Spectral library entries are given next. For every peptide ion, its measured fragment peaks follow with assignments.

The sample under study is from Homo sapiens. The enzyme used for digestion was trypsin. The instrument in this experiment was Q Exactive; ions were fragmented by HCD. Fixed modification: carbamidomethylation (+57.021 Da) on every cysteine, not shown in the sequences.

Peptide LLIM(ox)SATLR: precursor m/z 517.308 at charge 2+
199.181;100 <a2+>
202.107;65
547.320;64 <y5+>
227.175;61 <b2+>
216.123;48
743.441;47 <y7-CH4SO+>
694.355;46 <y6+>
630.357;45 <y6-CH4SO+>
123.117;38
284.683;35
180.102;32
807.439;31 <y7+>
175.119;23 <y1+>
284.186;23
129.102;19
485.286;17
404.224;16 <y7++>
136.076;15
384.734;15
372.224;13 <y3-NH3+>
110.072;11
460.287;11 <y4+>
120.081;9
145.050;9
261.126;9 <int IM(ox)>
347.681;9 <y6++>
685.395;8
391.743;7
856.520;7 <y8-CH4SO+>
215.139;7 <int TL>
340.259;7 <b3+>
389.249;6 <y3+>
187.144;6 <int TL-CO>
603.332;6
147.113;6
425.775;6
526.324;6
699.403;6
359.028;5
184.133;5
Match probability: 0.99

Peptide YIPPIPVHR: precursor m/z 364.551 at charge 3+
136.076;100 <Imm-Y>
508.299;73 <y4+>
193.139;59
249.160;55 <a2+>
183.149;47 <int IP-CO>
718.435;32 <y6+>
140.144;26
175.119;25 <y1+>
408.249;24 <y7++>
123.117;22
202.107;21
254.653;19 <y4++>
589.455;18
211.144;15 <int IP>
102.092;12
110.072;12 <Imm-H>
461.407;10
129.102;10
312.177;9 <y2+>
171.125;8
120.081;8
488.320;8
308.196;8 <int IPP>
616.374;7
272.836;7
359.722;7 <y6++>
195.112;7 <int PP>
272.501;7 <y7+++>
277.154;6 <b2+>
491.273;6 <y4-NH3+>
258.151;6
143.094;6
300.775;5
411.247;5 <y3+>
621.380;5 <y5+>
126.055;5
450.316;5
295.152;5 <y2-NH3+>
302.195;4
345.237;4
Match probability: 0.99

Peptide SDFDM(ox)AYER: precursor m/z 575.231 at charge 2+
120.081;100 <Imm-F>
149.023;86
129.102;57
175.119;27 <y1+>
736.329;23 <y6-CH4SO+>
157.061;20
205.086;17
538.264;16 <y4+>
800.328;15 <y6+>
159.113;15
203.066;14 <b2+>
621.297;14 <y5-CH4SO+>
233.166;12
147.113;11
883.389;11 <y7-CH4SO+>
110.072;10
467.225;10 <y3+>
685.296;10 <y5+>
136.076;10 <Imm-Y>
235.108;10
175.072;9 <a2+>
102.092;9
684.365;8
890.436;7
115.051;7
131.082;7
486.303;7
202.108;7
244.166;6
159.092;6
873.463;6
246.128;6
130.087;6
304.163;4 <y2+>
199.181;4
187.108;4
212.103;4
263.103;4
440.731;3
102.056;3 <Imm-E>
Match probability: 0.99